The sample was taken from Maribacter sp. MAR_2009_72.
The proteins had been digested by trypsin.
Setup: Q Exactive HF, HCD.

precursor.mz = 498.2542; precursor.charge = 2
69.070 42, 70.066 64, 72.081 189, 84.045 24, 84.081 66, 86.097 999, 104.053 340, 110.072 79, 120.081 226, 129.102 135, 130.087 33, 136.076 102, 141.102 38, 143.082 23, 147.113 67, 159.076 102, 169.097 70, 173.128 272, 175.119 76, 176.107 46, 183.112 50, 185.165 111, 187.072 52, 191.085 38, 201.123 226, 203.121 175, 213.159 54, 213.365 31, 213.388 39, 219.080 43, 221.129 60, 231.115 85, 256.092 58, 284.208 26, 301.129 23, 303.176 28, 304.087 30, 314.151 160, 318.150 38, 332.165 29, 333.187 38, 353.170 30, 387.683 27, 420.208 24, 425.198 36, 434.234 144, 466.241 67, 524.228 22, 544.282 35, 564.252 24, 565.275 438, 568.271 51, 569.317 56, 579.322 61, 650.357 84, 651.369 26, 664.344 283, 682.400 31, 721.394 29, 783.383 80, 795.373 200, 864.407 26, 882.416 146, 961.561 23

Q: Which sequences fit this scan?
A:
1) ISMVMTGTR (0.99)

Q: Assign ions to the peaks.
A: 72.081 V immonium | 86.097 L/I immonium | 104.053 M immonium | 159.076 internal TG | 173.128 a2 | 175.119 y1 | 183.112 b2-H2O | 191.085 internal SM-CO | 201.123 b2 | 203.121 internal MV-CO | 219.080 internal SM | 231.115 internal MV | 314.151 b3-H2O | 318.150 internal SMV | 332.165 b3 | 333.187 y3 | 434.234 y4 | 565.275 y5 | 664.344 y6 | 864.407 y8-H2O | 882.416 y8
Further peaks fit a co-eluting peptide: DASAAIYGAR, charge 2, m/z 497.75; its peaks: 187.072 b2 | 303.176 y3 | 466.241 y4 | 579.322 y5 | 650.357 y6 | 721.394 y7